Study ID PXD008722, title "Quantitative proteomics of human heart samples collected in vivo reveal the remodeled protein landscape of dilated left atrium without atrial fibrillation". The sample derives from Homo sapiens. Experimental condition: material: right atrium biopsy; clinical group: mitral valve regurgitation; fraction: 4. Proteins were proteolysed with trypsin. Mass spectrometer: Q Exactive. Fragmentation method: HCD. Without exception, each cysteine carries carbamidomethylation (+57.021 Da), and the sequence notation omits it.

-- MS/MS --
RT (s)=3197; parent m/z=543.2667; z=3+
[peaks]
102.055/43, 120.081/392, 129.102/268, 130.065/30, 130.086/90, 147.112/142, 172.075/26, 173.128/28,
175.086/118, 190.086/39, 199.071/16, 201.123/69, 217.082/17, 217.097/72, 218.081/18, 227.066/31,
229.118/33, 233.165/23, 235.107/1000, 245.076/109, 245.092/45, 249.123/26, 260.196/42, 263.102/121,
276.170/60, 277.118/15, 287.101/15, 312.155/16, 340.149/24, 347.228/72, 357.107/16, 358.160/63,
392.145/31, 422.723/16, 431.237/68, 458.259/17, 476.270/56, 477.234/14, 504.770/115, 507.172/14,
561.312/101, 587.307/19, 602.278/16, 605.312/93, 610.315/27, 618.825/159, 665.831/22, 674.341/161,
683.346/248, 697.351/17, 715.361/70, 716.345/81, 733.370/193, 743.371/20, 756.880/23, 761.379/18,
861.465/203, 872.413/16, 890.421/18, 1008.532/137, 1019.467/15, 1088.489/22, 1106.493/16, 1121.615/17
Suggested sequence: DFEDLFKQEESLK
Assignment confidence: near certain
Modified residues: none; Formula: C73H110N16O26; Theoretical neutral mass: 1626.7777 Da; Protein match: Dystrophin (DMD, P11532); Location: 2027-2039; Organism: Homo sapiens; Residues whose order the peaks leave open: none
Peak identities:
* 147.112 = y_1
* 260.196 = y_2
* 347.228 = y_3
* 476.270 = y_4
* 605.312 = y_5
* 733.370 = y_6
* 861.465 = y_7
* 431.237 = y_7^2
* 1008.532 = y_8
* 504.770 = y_8^2
* 1121.615 = y_9
* 561.312 = y_9^2
* 618.825 = y_10^2
* 683.346 = y_11^2
* 756.880 = y_12^2
* 263.102 = b_2
* 392.145 = b_3
* 507.172 = b_4
* 129.102 = y_1-H2O
* 130.086 = y_1-NH3
* 458.259 = y_4-H2O
* 587.307 = y_5-H2O
* 715.361 = y_6-H2O
* 716.345 = y_6-NH3
* 422.723 = y_7-NH3^2
* 610.315 = y_10-NH3^2
* 674.341 = y_11-H2O^2
* 245.092 = b_2-H2O
* 235.107 = a_2
* 173.128 = int(SL-CO)
* 199.071 = int(ES-H2O)
* 201.123 = int(SL)
* 217.082 = int(ES)
* 227.066 = int(ED-H2O)
* 229.118 = int(DL)
* 245.076 = int(ED)
* 249.123 = int(FE-CO)
* 276.170 = int(FK)
* 277.118 = int(FE)
* 340.149 = int(EDL-H2O)
* 358.160 = int(EDL)
* 102.055 = immonium E
* 120.081 = immonium F